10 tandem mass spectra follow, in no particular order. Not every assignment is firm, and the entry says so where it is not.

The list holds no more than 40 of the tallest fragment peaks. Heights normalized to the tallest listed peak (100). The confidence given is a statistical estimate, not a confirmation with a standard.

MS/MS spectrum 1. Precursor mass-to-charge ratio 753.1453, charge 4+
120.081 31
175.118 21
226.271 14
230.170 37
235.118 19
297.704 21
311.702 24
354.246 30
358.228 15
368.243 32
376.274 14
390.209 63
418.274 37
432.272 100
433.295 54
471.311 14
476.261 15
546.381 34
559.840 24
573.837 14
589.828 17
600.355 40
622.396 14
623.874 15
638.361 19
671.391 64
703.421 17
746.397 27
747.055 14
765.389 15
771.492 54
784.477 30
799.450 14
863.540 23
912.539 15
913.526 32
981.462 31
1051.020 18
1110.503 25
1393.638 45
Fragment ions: 120.081: F immonium; 230.170: intact tag; 358.228: b(1); 376.274: y(1); 433.295: y(2); 471.311: b(2); 476.261: int PHAGL; 546.381: y(3); 600.355: b(3); 623.874: y(10)++; 671.391: b(4); 771.492: y(5); 784.477: b(5); 913.526: b(6)
Best match: [TMT6plex]-QLEALENDNFQDDPHAGLPQLGK[TMT6plex] selected as M+2 0.98
Formula: C126[13C]8H209N33[15N]2O43; Calculated mass: 3006.5453 Da; Cleavages seen: 11 of 22; Precursor neutral mass: 3008.552 Da (M+2 peak); Order taken from the database: N7-D13, P14-L18, P19-Q20

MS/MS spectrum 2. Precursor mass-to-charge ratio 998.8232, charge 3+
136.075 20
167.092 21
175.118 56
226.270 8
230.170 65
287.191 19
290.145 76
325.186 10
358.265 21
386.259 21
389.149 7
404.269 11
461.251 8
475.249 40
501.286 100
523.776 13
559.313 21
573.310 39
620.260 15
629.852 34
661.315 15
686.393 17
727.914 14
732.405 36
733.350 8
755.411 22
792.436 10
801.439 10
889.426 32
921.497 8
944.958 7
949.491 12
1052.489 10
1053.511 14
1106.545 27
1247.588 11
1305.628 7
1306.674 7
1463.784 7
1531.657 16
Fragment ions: 136.075: Y immonium; 175.118: y(1); 230.170: intact tag; 287.191: b(1); 290.145: y(2); 358.265: a(2); 386.259: b(2); 389.149: int N[Deamidated]C[Carbamidomethyl]I; 501.286: b(3); 620.260: y(6); 661.315: b(4); 732.405: y(11)++; 733.350: y(7); 889.426: b(6); 944.958: b(13)++; 1052.489: b(7); 1053.511: y(17)++; 1106.545: y(10); 1247.588: y(20)++; 1531.657: b(12)
Best match: [TMT6plex]-GVN[Deamidated]C[Carbamidomethyl]IDYYSGGDK[TMT6plex]PYLISGADDR 0.99
Formula: C125[13C]8H202N30[15N]2O44S; Calculated mass: 2993.4482 Da; Cleavages seen: 12 of 22; Precursor neutral mass: 2993.448 Da; Order taken from the database: I5-D6, Y8-D12, P14-L16, S18-D21

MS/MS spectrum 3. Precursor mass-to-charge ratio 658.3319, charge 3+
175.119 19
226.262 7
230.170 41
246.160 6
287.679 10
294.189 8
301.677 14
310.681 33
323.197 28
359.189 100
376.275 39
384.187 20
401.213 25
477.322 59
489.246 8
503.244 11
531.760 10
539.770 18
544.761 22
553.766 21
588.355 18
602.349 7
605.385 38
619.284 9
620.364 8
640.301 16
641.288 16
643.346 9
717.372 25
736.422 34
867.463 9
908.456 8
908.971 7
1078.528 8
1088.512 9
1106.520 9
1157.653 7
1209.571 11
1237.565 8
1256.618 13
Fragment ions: 230.170: intact tag; 294.189: y(3)-H2O++; 301.677: b(3)++; 359.189: b(4)++; 376.275: y(1); 477.322: y(2); 503.244: b(8)++; 544.761: b(9)-H2O++; 553.766: b(9)++; 588.355: y(3)-NH3; 602.349: b(3); 605.385: y(3); 619.284: b(10)++; 717.372: b(4); 736.422: y(4); 867.463: y(5); 1078.528: a(9); 1088.512: b(9)-H2O; 1106.520: b(9); 1209.571: a(10); 1237.565: b(10); 1256.618: y(10)
Best match: [TMT6plex]-RSEN[Deamidated]GSGSTMMQTK[TMT6plex] 0.99
Formula: C73[13C]8H139N21[15N]2O29S2; Calculated mass: 1971.9760 Da; Cleavages seen: 8 of 13; Precursor neutral mass: 1971.974 Da; Order taken from the database: R1-E3, G5-S8

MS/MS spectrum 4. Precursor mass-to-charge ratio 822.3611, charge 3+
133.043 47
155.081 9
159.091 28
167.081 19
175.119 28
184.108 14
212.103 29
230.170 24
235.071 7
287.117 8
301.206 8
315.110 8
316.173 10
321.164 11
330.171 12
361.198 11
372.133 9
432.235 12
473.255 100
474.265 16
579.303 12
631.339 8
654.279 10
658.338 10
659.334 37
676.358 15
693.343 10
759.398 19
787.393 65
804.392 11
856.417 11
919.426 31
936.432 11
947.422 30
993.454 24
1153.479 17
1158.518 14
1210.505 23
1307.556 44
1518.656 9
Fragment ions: 133.043: C(cam) immonium; 155.081: int PG; 159.091: W immonium; 175.119: y(1); 184.108: int PN-CO; 212.103: int PN; 230.170: intact tag; 301.206: b(1); 315.110: int PGC[Carbamidomethyl]; 361.198: y(2); 372.133: int C[Carbamidomethyl]PN; 432.235: y(3); 473.255: b(3); 579.303: y(4); 631.339: a(4); 654.279: y(11)++; 659.334: b(4); 693.343: y(5); 759.398: a(5); 787.393: b(5); 919.426: a(6); 936.432: y(7); 947.422: b(6); 993.454: y(8); 1153.479: y(9); 1158.518: b(8); 1210.505: y(10); 1307.556: y(11); 1518.656: y(13)
Best match: [TMT6plex]-AGDWQC[Carbamidomethyl]PNPGC[Carbamidomethyl]GN[Deamidated]QNFAWR 0.65 or [TMT6plex]-AGDWQC[Carbamidomethyl]PNPGC[Carbamidomethyl]GNQ[Deamidated]NFAWR 0.25 or [TMT6plex]-AGDWQC[Carbamidomethyl]PNPGC[Carbamidomethyl]GNQN[Deamidated]FAWR 0.10
The doubt is over which residue is modified.
Precursor neutral mass: 2464.061 Da

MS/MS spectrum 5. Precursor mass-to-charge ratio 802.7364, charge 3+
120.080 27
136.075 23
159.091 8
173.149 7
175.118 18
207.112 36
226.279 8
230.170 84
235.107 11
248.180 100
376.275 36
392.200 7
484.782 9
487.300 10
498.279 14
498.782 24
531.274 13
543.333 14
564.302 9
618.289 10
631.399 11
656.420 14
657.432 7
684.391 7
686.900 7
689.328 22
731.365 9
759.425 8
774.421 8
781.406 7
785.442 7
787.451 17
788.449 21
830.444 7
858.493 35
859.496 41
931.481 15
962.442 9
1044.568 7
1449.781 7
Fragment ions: 159.091: W immonium; 175.118: y(1); 230.170: intact tag; 487.300: y(4); 531.274: b(2); 731.365: y(6); 830.444: y(7); 931.481: y(8); 962.442: b(6); 1044.568: y(9)
Best match: [TMT6plex]-WN[Deamidated]TDNTLGTEITVEDQLAR 0.85
Formula: C100[13C]4H165N26[15N]O38; Calculated mass: 2405.1913 Da; Cleavages seen: 8 of 18; Precursor neutral mass: 2405.187 Da; Order taken from the database: W1-N2, T3-T6, L7-E10, E14-D15, Q16-A18

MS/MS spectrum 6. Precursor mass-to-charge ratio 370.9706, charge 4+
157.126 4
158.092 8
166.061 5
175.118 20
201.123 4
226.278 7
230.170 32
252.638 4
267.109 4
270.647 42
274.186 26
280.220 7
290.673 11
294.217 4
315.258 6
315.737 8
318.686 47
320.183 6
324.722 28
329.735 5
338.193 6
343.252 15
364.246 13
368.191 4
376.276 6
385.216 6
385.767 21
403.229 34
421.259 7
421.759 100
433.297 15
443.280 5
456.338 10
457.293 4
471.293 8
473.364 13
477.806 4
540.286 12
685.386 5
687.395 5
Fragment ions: 158.092: y(1)-NH3; 175.118: y(1); 230.170: intact tag; 267.109: int HE; 270.647: y(4)++; 274.186: y(2); 294.217: b(1)++; 320.183: y(5)++; 329.735: b(2)++; 364.246: b(3)++; 385.216: y(3)-H2O; 403.229: y(3); 421.759: b(4)++; 471.293: b(5)++; 540.286: y(4)
Best match: [TMT6plex]-K[TMT6plex]AS[Dehydrated]DVHEVR 0.85 or [TMT6plex]-K[TMT6plex]ASD[Dehydrated]VHEVR 0.05
The doubt is over which residue is modified.
Formula: C59[13C]8H111N17[15N]2O18; Calculated mass: 1479.8564 Da; Cleavages seen: 8 of 8; Precursor neutral mass: 1479.853 Da; Order taken from the database: none

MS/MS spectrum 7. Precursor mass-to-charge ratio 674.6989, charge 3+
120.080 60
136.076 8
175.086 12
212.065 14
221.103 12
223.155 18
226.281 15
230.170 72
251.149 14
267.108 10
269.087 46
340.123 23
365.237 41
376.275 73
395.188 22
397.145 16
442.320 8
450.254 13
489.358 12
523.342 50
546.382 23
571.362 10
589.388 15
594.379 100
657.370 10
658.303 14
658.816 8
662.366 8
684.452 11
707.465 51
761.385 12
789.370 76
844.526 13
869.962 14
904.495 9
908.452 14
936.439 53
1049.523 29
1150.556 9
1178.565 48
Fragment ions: 120.080: F immonium; 136.076: Y immonium; 223.155: int HL-CO; 230.170: intact tag; 251.149: int HL; 267.108: int EH; 376.275: y(1); 523.342: y(2); 594.379: y(3); 707.465: y(4); 789.370: b(6); 844.526: y(5); 936.439: b(7); 1049.523: b(8); 1178.565: b(9)
Best match: [TMT6plex]-N[Ammonia-loss]NGAGYFLEHLAFK[TMT6plex] 0.35 or [TMT6plex]-NN[Ammonia-loss]GAGYFLEHLAFK[TMT6plex] 0.35
The doubt is over which residue is modified.
Precursor neutral mass: 2021.075 Da

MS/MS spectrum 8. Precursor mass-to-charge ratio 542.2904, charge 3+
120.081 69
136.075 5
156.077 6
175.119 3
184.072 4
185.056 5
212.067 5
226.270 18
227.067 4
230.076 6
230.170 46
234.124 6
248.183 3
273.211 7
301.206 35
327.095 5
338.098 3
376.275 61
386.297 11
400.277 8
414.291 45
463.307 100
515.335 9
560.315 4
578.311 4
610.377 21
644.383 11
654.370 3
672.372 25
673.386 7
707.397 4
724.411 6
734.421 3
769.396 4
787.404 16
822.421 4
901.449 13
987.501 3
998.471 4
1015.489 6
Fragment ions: 120.081: F immonium; 230.076: int N[Deamidated]N; 230.170: intact tag; 273.211: a(1); 301.206: b(1); 376.275: y(1); 386.297: a(2); 414.291: b(2); 463.307: y(2); 515.335: a(3); 610.377: y(3); 644.383: a(4); 654.370: b(4)-H2O; 672.372: b(4); 707.397: y(4)-NH3; 724.411: y(4); 769.396: b(5)-H2O; 787.404: b(5); 901.449: b(6); 998.471: b(7)-NH3; 1015.489: b(7)
Best match: [TMT6plex]-AIEEN[Deamidated]NNFSK[TMT6plex] 0.90
Formula: C65[13C]8H115N15[15N]2O24; Calculated mass: 1623.8510 Da; Cleavages seen: 8 of 9; Precursor neutral mass: 1623.849 Da; Order taken from the database: none

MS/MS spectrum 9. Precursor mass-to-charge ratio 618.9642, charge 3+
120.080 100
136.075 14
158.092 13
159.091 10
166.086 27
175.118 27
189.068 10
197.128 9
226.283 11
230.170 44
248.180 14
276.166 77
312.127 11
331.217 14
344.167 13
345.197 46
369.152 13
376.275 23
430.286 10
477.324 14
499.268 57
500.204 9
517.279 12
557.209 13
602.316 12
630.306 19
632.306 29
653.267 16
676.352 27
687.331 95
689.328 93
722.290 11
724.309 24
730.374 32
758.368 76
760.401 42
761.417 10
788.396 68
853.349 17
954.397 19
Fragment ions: 158.092: y(1)-NH3; 175.118: y(1); 230.170: intact tag; 276.166: y(2); 499.268: b(3)-H2O; 517.279: b(3); 632.306: b(4); 653.267: y(5); 689.328: b(5); 724.309: y(6); 760.401: a(6); 788.396: b(6); 853.349: y(7); 954.397: y(8)
Best match: [TMT6plex]-ASEDGVLTEAMMDTR 0.99
Formula: C72[13C]4H128N19[15N]O29S2; Calculated mass: 1853.8702 Da; Cleavages seen: 10 of 14; Precursor neutral mass: 1853.871 Da; Order taken from the database: A1-E3, M11-D13

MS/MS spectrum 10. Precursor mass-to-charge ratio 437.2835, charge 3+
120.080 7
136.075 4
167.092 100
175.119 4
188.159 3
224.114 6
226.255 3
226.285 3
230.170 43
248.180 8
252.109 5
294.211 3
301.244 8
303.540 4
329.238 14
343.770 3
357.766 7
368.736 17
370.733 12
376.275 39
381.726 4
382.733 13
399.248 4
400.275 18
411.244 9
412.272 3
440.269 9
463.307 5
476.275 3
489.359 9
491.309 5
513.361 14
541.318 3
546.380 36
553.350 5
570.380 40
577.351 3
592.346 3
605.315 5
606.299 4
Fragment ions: 224.114: int GH[Carbamidomethyl]-CO; 230.170: intact tag; 252.109: int GH[Carbamidomethyl]; 301.244: a(1); 329.238: b(1); 370.733: y(4)++; 376.275: y(1); 382.733: b(5)++; 399.248: y(5)++; 400.275: b(2); 411.244: b(6)++; 489.359: y(2); 491.309: y(7)++; 513.361: b(3); 546.380: y(3); 570.380: b(4)
Best match: [TMT6plex]-VALGH[Carbamidomethyl]GLK[TMT6plex] 0.90
Formula: C54[13C]8H106N14[15N]2O14; Calculated mass: 1308.8284 Da; Cleavages seen: 7 of 7; Precursor neutral mass: 1308.829 Da; Order taken from the database: none

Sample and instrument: The biological material was derived from Homo sapiens. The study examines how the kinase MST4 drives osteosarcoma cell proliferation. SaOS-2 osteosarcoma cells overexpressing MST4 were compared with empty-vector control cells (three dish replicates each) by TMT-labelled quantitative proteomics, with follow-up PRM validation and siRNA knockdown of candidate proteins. Recorded for this sample: strain: SaOS-2; material: osteosarcoma cells; tmt mix: MST4 overexpression and empty vector control, three replicates each. Proteolysis: trypsin. MS2 spectra: HCD, acquired on Orbitrap Fusion.